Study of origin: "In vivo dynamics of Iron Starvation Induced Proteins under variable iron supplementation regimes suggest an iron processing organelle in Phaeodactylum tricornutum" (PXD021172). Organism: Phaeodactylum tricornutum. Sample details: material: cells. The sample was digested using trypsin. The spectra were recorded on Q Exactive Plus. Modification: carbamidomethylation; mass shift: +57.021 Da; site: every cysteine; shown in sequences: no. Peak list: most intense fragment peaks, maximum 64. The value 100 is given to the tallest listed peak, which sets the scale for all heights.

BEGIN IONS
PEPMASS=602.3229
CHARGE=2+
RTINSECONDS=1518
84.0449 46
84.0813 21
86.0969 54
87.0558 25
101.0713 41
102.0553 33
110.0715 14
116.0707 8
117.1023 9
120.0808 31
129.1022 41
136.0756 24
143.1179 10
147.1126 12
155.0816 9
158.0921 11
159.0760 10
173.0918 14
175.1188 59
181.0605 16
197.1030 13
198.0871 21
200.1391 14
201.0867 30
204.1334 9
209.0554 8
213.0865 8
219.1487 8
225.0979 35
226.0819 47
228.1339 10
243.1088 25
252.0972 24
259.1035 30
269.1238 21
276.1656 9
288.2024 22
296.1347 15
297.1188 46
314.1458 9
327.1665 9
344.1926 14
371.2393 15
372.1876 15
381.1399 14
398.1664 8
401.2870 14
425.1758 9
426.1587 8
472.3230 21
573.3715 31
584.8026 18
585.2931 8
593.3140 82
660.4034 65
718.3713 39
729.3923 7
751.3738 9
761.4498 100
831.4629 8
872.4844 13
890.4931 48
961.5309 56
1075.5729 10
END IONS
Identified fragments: 175.1188 is y1, 288.2024 is y2, 401.2870 is y3, 472.3230 is y4, 573.3715 is y5, 660.4034 is y6, 761.4498 is y7, 890.4931 is y8, 961.5309 is y9, 1075.5729 is y10, 243.1088 is b2, 314.1458 is b3, 158.0921 is y1-17, 872.4844 is y8-18, 225.0979 is b2-18, 226.0819 is b2-17, 296.1347 is b3-18, 297.1188 is b3-17, 425.1758 is b4-18, 426.1587 is b4-17, 101.0713 is a1, 593.3140 is prec-18^2+, 155.0816 is internal TA-18, 173.0918 is internal TA, 201.0867 is internal AE, 84.0449 is immonium E-18, 86.0969 is immonium L/I, 87.0558 is immonium N, 102.0553 is immonium E
Proposed sequence: QNAETSTAILR
How sure: firm, 99%
Could also be: n/a
Molecular formula: C49H86N16O19 | Cleavages seen: 10 of 10 | Stretches of unproven order: none